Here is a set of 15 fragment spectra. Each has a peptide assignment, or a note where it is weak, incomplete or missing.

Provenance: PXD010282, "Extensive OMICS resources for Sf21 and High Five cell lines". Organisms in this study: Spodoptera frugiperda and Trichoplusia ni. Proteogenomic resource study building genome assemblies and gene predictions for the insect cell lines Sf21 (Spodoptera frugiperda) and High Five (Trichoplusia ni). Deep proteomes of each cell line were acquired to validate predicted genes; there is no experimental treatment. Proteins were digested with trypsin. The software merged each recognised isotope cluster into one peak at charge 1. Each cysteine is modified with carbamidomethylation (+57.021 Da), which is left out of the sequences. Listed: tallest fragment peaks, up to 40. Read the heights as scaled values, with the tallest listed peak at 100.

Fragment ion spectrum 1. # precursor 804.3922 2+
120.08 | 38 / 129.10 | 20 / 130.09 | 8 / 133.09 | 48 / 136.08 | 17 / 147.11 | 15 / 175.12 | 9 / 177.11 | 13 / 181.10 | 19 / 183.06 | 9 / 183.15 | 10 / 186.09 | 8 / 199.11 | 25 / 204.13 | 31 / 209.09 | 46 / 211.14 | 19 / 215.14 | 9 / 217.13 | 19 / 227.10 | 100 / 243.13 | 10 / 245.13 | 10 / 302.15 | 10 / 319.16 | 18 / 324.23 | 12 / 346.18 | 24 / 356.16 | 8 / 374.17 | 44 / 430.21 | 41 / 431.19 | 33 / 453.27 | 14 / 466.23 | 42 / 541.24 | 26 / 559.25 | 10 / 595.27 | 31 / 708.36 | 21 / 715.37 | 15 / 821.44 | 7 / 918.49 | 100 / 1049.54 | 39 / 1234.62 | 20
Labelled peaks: immonium F (120.08), y1-H2O+ (129.10), y1-NH3+ (130.09), y1+ (147.11), internal PL-CO (183.15), internal GQ (186.09), a2+ (199.11), y2+ (204.13), b2-H2O+ (209.09), internal PL (211.14), internal LE-CO (215.14), internal PF-CO (217.13), b2+ (227.10), internal LE (243.13), internal PF (245.13), internal PFG (302.15), y3+ (319.16), internal PLL (324.23), a3+ (346.18), b3-H2O+ (356.16), b3+ (374.17), internal PFGQ (430.21), b4+ (431.19), internal PLLE (453.27), y4+ (466.23), b5-H2O+ (541.24), b5+ (559.25), y5+ (595.27), y6+ (708.36), internal PLLEFD (715.37), y7+ (821.44), y8+ (918.49), y9+ (1049.54), y11+ (1234.62)
Rank 1: (fo)-TPFGQMPLLEFDGK (confidence 0.90)
Monoisotopic mass: 1606.7701 Da | Measured neutral mass: 1606.770 Da

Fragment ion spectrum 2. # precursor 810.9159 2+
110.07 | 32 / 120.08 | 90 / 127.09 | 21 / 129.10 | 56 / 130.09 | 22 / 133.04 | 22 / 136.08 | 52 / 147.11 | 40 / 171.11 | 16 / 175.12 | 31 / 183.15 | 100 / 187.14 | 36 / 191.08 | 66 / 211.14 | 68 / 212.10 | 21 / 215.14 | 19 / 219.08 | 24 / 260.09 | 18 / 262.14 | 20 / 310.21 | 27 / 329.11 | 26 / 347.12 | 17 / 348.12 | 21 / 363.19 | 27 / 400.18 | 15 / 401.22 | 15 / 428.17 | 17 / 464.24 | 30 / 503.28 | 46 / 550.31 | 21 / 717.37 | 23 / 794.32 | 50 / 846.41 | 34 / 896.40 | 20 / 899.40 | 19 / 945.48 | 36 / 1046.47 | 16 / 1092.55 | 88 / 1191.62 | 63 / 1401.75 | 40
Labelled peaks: immonium H (110.07), immonium F (120.08), immonium Y (136.08), y1+ (175.12), internal PI-CO (183.15), a2+ (191.08), internal PI (211.14), b2+ (219.08), internal PIV (310.21), y7-H2O++ (464.24), y5+ (717.37), y6+ (846.41), y7+ (945.48), y8+ (1092.55), y9+ (1191.62), y11+ (1401.75)
Rank 1: M(ox)APIVFVEYLHER selected as M+1 (confidence 0.50); alternatively M(ox)APLVFVEYLHER selected as M+1 (confidence 0.50)
Measured neutral mass: 1619.817 Da (M+1 peak)

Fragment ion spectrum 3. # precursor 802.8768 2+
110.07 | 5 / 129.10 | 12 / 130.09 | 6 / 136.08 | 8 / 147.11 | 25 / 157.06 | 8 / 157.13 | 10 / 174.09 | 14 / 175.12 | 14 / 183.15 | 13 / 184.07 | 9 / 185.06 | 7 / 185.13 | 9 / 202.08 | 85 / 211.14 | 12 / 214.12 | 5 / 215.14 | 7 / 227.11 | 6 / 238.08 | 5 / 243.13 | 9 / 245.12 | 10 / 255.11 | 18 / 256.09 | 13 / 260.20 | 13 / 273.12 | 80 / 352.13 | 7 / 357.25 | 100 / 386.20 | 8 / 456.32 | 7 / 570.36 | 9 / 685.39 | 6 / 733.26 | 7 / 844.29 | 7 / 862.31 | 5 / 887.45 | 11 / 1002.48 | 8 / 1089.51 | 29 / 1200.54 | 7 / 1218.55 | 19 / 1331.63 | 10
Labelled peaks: y1-H2O+ (129.10), y1-NH3+ (130.09), y1+ (147.11), internal AL-CO (157.13), a2+ (174.09), internal PL-CO (183.15), b2-H2O+ (184.07), b2-NH3+ (185.06), internal AL (185.13), b2+ (202.08), internal PL (211.14), internal NV (214.12), internal LE-CO (215.14), internal LE (243.13), a3+ (245.12), b3-H2O+ (255.11), b3-NH3+ (256.09), y2+ (260.20), b3+ (273.12), y3+ (357.25), b4+ (386.20), y4+ (456.32), y5+ (570.36), y6+ (685.39), y8+ (887.45), y9+ (1002.48), y10+ (1089.51), y11-H2O+ (1200.54), y11+ (1218.55), y12+ (1331.63)
Rank 1: NSALESDSDDNVPLK selected as M+1 (confidence 0.99)
Monoisotopic mass: 1602.7373 Da | Measured neutral mass: 1603.739 Da (M+1 peak)

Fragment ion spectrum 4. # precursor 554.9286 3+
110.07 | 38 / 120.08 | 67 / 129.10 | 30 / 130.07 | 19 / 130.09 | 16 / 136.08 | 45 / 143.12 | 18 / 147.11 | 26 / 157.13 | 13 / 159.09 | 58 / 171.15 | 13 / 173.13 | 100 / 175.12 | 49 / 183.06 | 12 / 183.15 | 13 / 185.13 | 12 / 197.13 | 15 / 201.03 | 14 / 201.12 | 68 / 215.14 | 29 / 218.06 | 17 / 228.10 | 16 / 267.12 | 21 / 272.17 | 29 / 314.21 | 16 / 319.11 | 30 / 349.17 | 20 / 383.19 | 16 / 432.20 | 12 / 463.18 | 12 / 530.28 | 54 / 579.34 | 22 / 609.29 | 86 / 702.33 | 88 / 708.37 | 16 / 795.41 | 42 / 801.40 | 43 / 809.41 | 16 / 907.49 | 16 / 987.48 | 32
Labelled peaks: immonium H (110.07), immonium F (120.08), immonium W (159.09), y1+ (175.12), b2+ (218.06), b3+ (319.11), y4+ (530.28), y6+ (702.33), y7+ (801.40), y8+ (987.48)
Rank 1: GCTVQQWVGDFAHR selected as M+2 (confidence 0.99)
Monoisotopic mass: 1659.7576 Da | Measured neutral mass: 1661.764 Da (M+2 peak)

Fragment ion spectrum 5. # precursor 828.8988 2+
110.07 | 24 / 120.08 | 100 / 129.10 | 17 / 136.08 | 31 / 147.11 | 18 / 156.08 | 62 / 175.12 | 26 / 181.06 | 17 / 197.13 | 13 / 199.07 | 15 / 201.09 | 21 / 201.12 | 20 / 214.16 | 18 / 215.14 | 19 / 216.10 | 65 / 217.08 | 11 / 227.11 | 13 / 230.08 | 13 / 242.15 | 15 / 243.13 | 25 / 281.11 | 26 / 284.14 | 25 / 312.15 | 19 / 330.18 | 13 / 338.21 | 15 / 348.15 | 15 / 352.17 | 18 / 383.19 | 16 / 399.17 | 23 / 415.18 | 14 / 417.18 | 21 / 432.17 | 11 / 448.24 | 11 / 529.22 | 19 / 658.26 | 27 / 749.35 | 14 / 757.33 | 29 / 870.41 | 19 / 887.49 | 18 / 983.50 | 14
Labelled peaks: immonium H (110.07), y1+ (156.08), b2-NH3+ (199.07), b2+ (216.10), y2+ (227.11), y3+ (284.14), y4+ (415.18), b4+ (432.17), y5+ (529.22), y6+ (658.26), y7+ (757.33), y8+ (870.41), y9+ (983.50)
Rank 1: SQTDLELLVENMGAH (confidence 0.99)
Monoisotopic mass: 1655.7825 Da | Measured neutral mass: 1655.783 Da

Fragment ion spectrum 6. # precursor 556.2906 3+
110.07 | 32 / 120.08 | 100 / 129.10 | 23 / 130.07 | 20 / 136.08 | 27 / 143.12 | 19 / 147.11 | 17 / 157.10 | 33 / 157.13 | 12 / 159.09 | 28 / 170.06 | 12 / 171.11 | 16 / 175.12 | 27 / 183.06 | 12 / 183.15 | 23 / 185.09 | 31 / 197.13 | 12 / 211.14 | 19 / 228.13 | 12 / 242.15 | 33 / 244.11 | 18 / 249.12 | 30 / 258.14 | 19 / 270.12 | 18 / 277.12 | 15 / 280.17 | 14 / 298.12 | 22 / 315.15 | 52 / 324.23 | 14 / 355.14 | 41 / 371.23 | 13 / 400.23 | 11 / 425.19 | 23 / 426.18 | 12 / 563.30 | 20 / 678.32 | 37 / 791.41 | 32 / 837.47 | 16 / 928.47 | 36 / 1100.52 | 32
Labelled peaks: immonium H (110.07), a2+ (157.10), y1+ (175.12), b2+ (185.09), b3-H2O+ (280.17), y5+ (563.30), y6+ (678.32), y7+ (791.41), y8+ (928.47), y10+ (1100.52)
Rank 1: SPIGLVGN(deam)HIDVMTGR (confidence 0.85)
Monoisotopic mass: 1665.8508 Da | Measured neutral mass: 1665.850 Da

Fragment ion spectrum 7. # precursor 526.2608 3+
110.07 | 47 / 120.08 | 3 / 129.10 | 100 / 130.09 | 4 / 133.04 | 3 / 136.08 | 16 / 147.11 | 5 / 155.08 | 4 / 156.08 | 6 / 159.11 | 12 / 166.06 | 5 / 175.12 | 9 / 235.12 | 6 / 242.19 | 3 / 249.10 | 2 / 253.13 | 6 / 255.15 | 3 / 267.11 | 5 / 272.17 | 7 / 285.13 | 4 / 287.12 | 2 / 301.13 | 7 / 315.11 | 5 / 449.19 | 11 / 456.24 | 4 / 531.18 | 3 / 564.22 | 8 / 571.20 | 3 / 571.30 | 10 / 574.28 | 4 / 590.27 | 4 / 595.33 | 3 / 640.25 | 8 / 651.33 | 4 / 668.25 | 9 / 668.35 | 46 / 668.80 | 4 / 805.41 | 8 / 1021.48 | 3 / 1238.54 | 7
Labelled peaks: immonium H (110.07), immonium C(cam) (133.04), y1+ (175.12), b2+ (242.19), y2-NH3+ (255.15), y2+ (272.17), internal PGC (315.11), y3-H2O+ (456.24), internal PGCSE (531.18), y4+ (571.30), y5-NH3+ (651.33), internal PGCSEH (668.25), y5+ (668.35), y6+ (805.41), y8+ (1021.48), y10+ (1238.54)
Rank 1: IKPGCSEHPPW(ox)PR (confidence 0.70)
Measured neutral mass: 1575.761 Da

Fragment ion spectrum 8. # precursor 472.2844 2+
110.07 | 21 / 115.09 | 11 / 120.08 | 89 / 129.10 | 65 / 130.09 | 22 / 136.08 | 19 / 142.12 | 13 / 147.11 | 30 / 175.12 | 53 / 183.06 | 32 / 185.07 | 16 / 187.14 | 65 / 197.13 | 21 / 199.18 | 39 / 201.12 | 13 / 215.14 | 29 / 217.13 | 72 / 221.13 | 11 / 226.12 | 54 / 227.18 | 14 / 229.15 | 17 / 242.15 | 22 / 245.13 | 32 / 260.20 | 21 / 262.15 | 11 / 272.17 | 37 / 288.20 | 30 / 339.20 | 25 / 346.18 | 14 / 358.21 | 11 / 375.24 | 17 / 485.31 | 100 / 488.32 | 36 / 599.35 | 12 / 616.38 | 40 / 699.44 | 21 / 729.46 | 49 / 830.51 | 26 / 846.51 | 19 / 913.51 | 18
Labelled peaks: immonium F (120.08), y1-H2O+ (129.10), y1-NH3+ (130.09), y1+ (147.11), a2+ (217.13), b2+ (245.13), y2+ (260.20), internal LPQ (339.20), b3+ (346.18), y4+ (485.31), y6+ (699.44), y7+ (846.51)
Rank 1: PFTLPQLK (confidence 0.99)
Monoisotopic mass: 942.5539 Da | Measured neutral mass: 942.554 Da

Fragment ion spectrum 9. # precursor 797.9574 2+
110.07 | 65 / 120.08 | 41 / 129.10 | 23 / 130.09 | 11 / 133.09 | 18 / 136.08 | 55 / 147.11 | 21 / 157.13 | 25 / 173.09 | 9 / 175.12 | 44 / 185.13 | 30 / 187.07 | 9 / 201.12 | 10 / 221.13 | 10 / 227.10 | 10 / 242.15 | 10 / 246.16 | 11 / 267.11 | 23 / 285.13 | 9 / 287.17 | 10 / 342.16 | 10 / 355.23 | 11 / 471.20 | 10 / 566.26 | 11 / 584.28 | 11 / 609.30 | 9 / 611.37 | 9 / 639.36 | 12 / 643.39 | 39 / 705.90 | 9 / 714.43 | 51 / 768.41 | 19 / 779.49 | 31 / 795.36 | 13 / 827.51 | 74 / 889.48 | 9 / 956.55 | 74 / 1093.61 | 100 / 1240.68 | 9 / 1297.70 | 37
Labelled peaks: immonium H (110.07), immonium F (120.08), a2+ (157.13), y1+ (175.12), b2+ (185.13), internal LAG (242.15), y2+ (246.16), internal HE (267.11), internal FH (285.13), internal GFH (342.16), b4+ (355.23), internal GFHE (471.20), a6+ (611.37), b6+ (639.36), y7+ (643.39), y14++ (705.90), y8+ (714.43), b7+ (768.41), y9+ (827.51), y10+ (956.55), y11+ (1093.61), y12+ (1240.68), y13+ (1297.70)
Rank 1: ALLGFHELAGGVLAAR (confidence 0.99)
Monoisotopic mass: 1593.8991 Da | Measured neutral mass: 1593.900 Da

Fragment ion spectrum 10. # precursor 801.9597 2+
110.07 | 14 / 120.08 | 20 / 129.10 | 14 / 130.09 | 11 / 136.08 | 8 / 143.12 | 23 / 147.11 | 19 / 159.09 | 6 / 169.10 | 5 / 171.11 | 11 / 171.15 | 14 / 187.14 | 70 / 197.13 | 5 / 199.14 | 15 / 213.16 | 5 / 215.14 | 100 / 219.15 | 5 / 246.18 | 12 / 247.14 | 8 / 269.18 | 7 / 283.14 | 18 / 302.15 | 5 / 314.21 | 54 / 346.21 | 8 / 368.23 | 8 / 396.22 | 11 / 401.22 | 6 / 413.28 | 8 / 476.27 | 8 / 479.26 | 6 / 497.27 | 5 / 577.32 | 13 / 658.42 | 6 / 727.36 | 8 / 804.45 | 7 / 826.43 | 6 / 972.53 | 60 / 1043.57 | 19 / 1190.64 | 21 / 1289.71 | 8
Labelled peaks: immonium F (120.08), y1-H2O+ (129.10), y1-NH3+ (130.09), y1+ (147.11), internal AP (169.10), internal VV-CO (171.15), a2+ (187.14), b2-H2O+ (197.13), internal VV (199.14), internal IV (213.16), b2+ (215.14), internal VF-CO (219.15), y2+ (246.18), internal VF (247.14), internal PAN (283.14), b3+ (314.21), internal VVF (346.21), internal PANI (396.22), b4+ (413.28), y4+ (476.27), internal PANIT (497.27), y5+ (577.32), y7+ (804.45), y9+ (972.53), y10+ (1043.57), y11+ (1190.64), y12+ (1289.71)
Rank 1: TIVVFAPANITTEVK (confidence 0.99)
Monoisotopic mass: 1601.9029 Da | Measured neutral mass: 1601.905 Da

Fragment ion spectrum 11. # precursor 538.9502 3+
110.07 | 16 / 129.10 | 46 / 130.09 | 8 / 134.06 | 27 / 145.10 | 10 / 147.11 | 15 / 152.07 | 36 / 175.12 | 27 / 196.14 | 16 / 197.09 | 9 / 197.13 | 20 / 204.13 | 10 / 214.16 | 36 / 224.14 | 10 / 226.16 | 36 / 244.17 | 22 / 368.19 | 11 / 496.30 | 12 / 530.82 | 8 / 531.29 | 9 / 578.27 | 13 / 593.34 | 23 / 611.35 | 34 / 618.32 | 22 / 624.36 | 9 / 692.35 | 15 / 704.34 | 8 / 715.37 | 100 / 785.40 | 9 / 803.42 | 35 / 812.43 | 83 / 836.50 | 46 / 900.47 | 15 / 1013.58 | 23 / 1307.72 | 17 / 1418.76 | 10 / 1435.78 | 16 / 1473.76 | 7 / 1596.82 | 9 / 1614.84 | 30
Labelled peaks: -
Rank 1: not identified
Measured neutral mass: 1613.829 Da

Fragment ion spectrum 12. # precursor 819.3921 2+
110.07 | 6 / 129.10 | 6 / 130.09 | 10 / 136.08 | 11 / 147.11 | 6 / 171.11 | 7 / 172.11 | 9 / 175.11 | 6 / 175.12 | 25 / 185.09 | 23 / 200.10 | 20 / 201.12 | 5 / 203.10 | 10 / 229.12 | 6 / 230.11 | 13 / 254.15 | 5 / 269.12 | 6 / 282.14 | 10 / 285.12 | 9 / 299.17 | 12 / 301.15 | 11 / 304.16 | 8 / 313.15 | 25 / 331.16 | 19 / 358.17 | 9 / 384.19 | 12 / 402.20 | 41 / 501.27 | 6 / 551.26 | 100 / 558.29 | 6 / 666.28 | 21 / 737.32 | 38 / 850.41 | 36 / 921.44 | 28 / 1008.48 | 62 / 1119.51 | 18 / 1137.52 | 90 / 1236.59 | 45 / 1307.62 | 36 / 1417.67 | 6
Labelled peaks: internal AV (171.11), internal QA-CO (172.11), a2+ (175.11), y1+ (175.12), b2-H2O+ (185.09), internal QA (200.10), internal VE-CO (201.12), b2+ (203.10), internal VE (229.12), internal TQ (230.11), internal QAV (299.17), internal TQA (301.15), y2+ (304.16), b3-H2O+ (313.15), b3+ (331.16), b4-H2O+ (384.19), b4+ (402.20), b5+ (501.27), y4+ (551.26), y5+ (666.28), y6+ (737.32), y7+ (850.41), y8+ (921.44), y9+ (1008.48), y10-H2O+ (1119.51), y10+ (1137.52), y11+ (1236.59), y12+ (1307.62), y13-H2O+ (1417.67)
Rank 1: TTQAVESALADGW(kyn)ER (confidence 0.90)
Monoisotopic mass: 1636.7693 Da | Measured neutral mass: 1636.770 Da

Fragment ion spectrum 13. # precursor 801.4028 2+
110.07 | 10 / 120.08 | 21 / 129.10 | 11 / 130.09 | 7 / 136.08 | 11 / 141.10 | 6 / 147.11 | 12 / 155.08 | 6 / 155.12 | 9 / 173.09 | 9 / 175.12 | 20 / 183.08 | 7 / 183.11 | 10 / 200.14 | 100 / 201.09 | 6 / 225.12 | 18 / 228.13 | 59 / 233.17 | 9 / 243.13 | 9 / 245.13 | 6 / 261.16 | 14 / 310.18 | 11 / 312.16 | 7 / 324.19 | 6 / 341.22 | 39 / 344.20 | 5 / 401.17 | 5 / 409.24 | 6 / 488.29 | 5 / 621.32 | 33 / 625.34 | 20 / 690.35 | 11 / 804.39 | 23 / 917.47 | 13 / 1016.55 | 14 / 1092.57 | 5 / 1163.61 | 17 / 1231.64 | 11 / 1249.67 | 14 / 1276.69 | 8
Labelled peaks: immonium F (120.08), y1-H2O+ (129.10), y1-NH3+ (130.09), immonium Y (136.08), y1+ (147.11), a2+ (200.14), b2+ (228.13), internal LF-CO (233.17), internal LF (261.16), y2+ (310.18), internal PDV (312.16), b3-NH3+ (324.19), b3+ (341.22), y3+ (409.24), b4+ (488.29), y5+ (621.32), y6-H3PO4+ (690.35), y7-H3PO4+ (804.39), y8-H3PO4+ (917.47), y10-H3PO4+ (1163.61), y11-H3PO4+ (1276.69)
Rank 1: NILFVINS(ph)PDVYK (confidence 0.98)
Monoisotopic mass: 1600.7902 Da | Measured neutral mass: 1600.791 Da

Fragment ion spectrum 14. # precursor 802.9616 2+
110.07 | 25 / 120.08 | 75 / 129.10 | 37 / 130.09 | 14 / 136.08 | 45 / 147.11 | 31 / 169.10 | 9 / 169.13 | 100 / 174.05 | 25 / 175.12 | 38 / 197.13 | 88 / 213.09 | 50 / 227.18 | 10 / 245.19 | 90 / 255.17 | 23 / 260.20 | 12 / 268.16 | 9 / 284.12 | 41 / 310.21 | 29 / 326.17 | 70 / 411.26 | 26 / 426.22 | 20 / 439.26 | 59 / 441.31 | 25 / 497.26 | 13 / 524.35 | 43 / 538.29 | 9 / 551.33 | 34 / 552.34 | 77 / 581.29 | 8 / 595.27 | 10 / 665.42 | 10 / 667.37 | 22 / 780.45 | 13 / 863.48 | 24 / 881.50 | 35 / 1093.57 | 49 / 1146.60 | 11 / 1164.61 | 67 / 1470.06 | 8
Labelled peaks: y2-H2O+ (227.18), y2+ (245.19), internal APV (268.16), internal PDA (284.12), internal PVL (310.21), b3+ (326.17), a4+ (411.26), b4+ (439.26), y4+ (441.31), a5+ (524.35), b5+ (552.34), b6+ (665.42), b7+ (780.45), b8-H2O+ (863.48), b8+ (881.50), b10+ (1093.57), b11-H2O+ (1146.60), b11+ (1164.61)
Rank 1: LPDLILDTPDAPVLL (confidence 0.99)
Monoisotopic mass: 1603.9073 Da | Measured neutral mass: 1603.909 Da

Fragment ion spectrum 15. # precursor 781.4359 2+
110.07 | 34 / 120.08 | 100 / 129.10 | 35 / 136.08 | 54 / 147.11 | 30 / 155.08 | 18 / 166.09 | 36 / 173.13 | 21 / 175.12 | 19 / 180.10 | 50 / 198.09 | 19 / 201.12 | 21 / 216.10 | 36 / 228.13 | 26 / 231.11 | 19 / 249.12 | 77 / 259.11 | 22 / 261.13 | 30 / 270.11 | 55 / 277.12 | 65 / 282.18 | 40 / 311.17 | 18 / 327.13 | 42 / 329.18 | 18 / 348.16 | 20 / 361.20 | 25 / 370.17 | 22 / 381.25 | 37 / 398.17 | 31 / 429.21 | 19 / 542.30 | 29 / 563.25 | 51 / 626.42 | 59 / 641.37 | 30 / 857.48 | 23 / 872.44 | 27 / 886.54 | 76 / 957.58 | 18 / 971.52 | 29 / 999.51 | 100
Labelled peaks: immonium F (120.08), y1-H2O+ (129.10), y1+ (147.11), a2+ (249.12), b2-H2O+ (259.11), b2+ (277.12), internal PAL (282.18), internal INT-H2O (311.17), internal INT (329.18), internal PALV (381.25), internal AP(ox)FP (429.21), y6+ (626.42), internal P(ox)FPALV (641.37), y8+ (886.54), y9+ (957.58)
Rank 1: EFINTAP(ox)FPALVVK (confidence 0.40)
Measured neutral mass: 1560.857 Da